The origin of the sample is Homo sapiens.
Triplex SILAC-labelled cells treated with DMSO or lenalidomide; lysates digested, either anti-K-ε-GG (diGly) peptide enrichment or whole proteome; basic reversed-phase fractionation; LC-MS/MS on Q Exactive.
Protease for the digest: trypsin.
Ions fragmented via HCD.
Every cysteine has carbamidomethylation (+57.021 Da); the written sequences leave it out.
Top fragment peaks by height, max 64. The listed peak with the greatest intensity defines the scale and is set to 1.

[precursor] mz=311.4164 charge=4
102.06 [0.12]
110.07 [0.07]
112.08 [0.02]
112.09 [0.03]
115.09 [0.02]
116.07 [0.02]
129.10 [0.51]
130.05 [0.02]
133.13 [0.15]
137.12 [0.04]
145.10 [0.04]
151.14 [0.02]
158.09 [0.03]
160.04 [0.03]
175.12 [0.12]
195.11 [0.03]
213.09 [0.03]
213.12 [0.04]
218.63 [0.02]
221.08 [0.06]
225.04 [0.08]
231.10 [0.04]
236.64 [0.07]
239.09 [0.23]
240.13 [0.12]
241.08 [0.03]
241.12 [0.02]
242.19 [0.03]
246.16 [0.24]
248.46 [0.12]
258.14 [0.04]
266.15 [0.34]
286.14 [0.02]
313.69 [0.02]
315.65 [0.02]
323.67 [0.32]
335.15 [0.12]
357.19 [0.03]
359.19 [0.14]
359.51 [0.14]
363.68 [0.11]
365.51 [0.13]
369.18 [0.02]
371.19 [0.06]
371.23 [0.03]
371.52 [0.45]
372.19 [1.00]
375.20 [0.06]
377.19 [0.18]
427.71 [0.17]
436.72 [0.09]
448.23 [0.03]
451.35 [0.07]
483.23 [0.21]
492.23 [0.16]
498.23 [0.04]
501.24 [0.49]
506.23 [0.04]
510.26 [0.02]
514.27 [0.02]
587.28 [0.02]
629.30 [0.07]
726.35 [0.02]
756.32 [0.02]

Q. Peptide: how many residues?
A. 10 residues.

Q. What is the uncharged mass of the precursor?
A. Result 1241.636 Da; calc: (m/z − 1.00728) × 4.

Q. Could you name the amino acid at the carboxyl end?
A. That is arginine (R).

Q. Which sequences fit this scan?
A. LKEEPDREAR
How sure: 99%

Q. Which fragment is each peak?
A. 372.19 y6^2+ | 501.24 y8^2+ | 266.15 y4^2+ | 323.67 y5^2+ | 246.16 y2 | 377.19 y9^3+ | 427.71 y7-18^2+ | 492.23 y8-18^2+ | 102.06 imm(E) | 248.46 y6^3+ | 175.12 y1 | 240.13 int. KE-18 | 363.68 y6-17^2+ | 436.72 y7^2+ | 629.30 y5-17 | 375.20 y3 | 498.23 int. EPDR | 258.14 int. KE | 242.19 b2 | 213.09 int. PD | 112.09 imm(R-17) | 158.09 y1-17 | 357.19 y3-18 | 371.23 b3 | 514.27 y4-17 | 369.18 int. PDR | 726.35 y6-17

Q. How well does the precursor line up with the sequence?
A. The m/z calculates to 311.4164, so the error is +0.1 ppm.

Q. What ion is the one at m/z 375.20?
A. The peak at m/z 375.20 belongs to y3, i.e. the last 3 residues (EAR), charge 1+.